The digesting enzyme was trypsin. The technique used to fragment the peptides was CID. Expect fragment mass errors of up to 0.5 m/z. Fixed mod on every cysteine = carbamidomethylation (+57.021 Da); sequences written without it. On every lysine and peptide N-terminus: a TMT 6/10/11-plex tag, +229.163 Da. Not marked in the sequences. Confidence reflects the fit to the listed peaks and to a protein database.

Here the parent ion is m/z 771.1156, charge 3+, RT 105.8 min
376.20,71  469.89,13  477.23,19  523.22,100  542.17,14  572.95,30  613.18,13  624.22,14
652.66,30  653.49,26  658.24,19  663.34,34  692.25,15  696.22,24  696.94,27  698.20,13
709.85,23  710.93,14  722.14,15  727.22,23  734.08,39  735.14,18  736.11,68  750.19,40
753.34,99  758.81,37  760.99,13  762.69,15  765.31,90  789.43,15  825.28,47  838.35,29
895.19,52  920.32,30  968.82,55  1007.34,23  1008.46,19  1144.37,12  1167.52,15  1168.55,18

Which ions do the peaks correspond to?
- y1 +K, 376.20
- y2 +T, 477.23
- y3 +W, 663.34
- y4 +A, 734.08
- y5 +W, 920.32
- y6 +S, 1007.34
- y7 +H, 1144.37
- y7(2+), 572.95
- b5, 698.20
- b10, 1167.52
- b11(2+) +H, 652.66
- b12(2+) +S, 696.22
- b13(2+) +W, 789.43
- b14(2+) +A, 825.28
- b16(2+) +WT, 968.82
- prec-H2O(3+), 765.31
- y4 iso1, 735.14

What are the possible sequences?
NLAAVVTGLVHSWAWTK (99%)

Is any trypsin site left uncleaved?
None.

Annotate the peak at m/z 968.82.
The identity of the m/z 968.82 peak is b16(2+): the first 16 residues (NLAAVVTGLVHSWAWT), charge 2+.

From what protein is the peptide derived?
Malonate--CoA ligase ACSF3, mitochondrial (Acsf3, Q3URE1), residues 218 to 234.

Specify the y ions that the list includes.
y1, y2, y3, y4, y5, y6 and y7.